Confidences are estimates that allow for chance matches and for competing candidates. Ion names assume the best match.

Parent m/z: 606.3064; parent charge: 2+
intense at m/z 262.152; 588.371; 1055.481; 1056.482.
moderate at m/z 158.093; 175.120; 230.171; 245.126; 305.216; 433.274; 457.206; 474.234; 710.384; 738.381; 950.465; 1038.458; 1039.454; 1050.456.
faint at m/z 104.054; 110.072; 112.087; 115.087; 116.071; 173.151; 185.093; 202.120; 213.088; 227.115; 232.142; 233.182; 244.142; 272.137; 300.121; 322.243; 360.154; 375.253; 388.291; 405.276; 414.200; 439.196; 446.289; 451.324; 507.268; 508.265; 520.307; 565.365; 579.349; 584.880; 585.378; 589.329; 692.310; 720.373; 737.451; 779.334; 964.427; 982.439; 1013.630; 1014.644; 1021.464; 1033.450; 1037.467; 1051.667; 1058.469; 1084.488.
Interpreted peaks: 262.152 y2, 175.120 y1, 457.206 y4-NH3, 738.381 b4, 305.216 cleaved tag, 950.465 b6, 433.274 b1, 245.126 y2-NH3, 158.093 y1-NH3, 474.234 y4, 710.384 a4, 779.334 y7, 213.088 int PD, 589.329 b3-H2O, 520.307 b2, 112.087 immonium R-NH3, 405.276 a1, 579.349 a3, 244.142 y2-H2O, 300.121 int PDS, 360.154 y3-NH3, 104.054 immonium M, 692.310 y6, 185.093 int PD-CO, 720.373 b4-H2O
Best match: [TMTpro]-QSSMPDSR
Conf.: 95%
Mods: a TMTpro tag on the N-terminus
Molecular formula: C42[13C]7H83N13[15N]2O18S
Theoretical neutral mass: 1210.5937 Da
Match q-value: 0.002
Source protein: A-kinase anchor protein SPHKAP (Sphkap, Q6NSW3)
Location: 1221-1228
Order taken from the database: S3-M4, P5-D6

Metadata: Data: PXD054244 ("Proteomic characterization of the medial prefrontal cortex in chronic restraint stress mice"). The sample originates from Mus musculus. The sample: material: medial prefrontal cortex. Enzyme used for proteolysis: trypsin. Mass spectrometer used: Orbitrap Fusion Lumos.